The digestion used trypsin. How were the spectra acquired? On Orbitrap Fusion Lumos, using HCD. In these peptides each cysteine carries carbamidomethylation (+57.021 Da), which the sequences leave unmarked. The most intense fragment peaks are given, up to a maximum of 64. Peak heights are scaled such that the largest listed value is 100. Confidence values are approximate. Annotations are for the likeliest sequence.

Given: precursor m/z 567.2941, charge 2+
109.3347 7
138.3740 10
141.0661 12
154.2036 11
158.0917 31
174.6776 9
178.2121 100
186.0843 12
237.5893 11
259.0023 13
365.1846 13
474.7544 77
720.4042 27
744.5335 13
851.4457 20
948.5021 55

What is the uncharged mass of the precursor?
1132.574 Da, i.e. (m/z − 1.00728) × 2.

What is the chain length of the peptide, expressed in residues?
Residue count: 9.

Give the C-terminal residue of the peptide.
It is lysine (K).

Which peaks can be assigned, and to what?
y3 365.1846, y5 720.4042, y6 851.4457, y7 948.5021, y7²⁺ 474.7544, b2 186.0843, a2 158.0917

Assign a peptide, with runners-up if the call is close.
NAPMLK[GG]SMK (fairly high, 95%)

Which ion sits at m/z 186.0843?
The ion b2 gives the peak at m/z 186.0843; it corresponds to the first 2 residues (NA), charge 1+.

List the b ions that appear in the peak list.
b2.

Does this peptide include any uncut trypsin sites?
Count: 0.

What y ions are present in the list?
y3, y5, y6 and y7.